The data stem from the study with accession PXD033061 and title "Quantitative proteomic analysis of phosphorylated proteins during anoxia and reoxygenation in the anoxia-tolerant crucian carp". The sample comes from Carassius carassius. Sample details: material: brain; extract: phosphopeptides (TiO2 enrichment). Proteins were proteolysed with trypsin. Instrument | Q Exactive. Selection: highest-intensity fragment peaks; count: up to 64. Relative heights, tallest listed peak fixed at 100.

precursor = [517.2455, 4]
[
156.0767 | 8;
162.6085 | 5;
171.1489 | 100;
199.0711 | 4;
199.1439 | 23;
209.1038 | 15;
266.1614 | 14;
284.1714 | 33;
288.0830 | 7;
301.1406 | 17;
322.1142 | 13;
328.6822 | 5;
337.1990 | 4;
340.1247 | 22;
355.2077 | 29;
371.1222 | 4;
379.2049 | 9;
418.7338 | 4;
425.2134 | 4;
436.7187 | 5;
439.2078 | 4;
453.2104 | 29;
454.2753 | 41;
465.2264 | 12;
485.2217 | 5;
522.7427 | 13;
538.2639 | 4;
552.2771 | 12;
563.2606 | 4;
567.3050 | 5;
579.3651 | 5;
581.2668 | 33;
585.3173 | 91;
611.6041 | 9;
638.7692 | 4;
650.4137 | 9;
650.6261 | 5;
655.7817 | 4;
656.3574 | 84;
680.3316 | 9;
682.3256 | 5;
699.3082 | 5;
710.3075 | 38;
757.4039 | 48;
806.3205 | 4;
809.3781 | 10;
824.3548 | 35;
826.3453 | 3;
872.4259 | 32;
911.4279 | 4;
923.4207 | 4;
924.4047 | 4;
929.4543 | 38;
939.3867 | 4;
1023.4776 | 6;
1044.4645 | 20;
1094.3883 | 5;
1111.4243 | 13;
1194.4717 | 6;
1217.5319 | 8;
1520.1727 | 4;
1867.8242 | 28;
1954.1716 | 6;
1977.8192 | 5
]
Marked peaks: a2+ 171.1489, b2+ 199.1439, int(AH) 209.1038, y2-H2O+ 266.1614, y2+ 284.1714, int(N[Deamidated]GD) 288.0830, int(SDH-H2O) 322.1142, y6++ 328.6822, y3-H2O+ 337.1990, int(SDH) 340.1247, y3+ 355.2077, y7++ 379.2049, y8++ 436.7187, int(SDHL) 453.2104, y4+ 454.2753, y9++ 465.2264, y10++ 522.7427, b5+ 538.2639, y5+ 585.3173, y6+ 656.3574, y13-H2O++ 699.3082, y7+ 757.4039, y8+ 872.4259, y9-H2O+ 911.4279, y9+ 929.4543, y10+ 1044.4645, y17+ 1867.8242
Likeliest peptide: VVSDHLQENN[Deamidated]GDTAMVAHK (very strong, 98%)
Modified residues: deamidation on N10 | Calculated monoisotopic mass: 2064.9535 Da | Explained intensity: 70% | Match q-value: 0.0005 | Observed mass: 2064.953 Da | Stretches of unproven order: S3-H5, L6-N9, H18-K19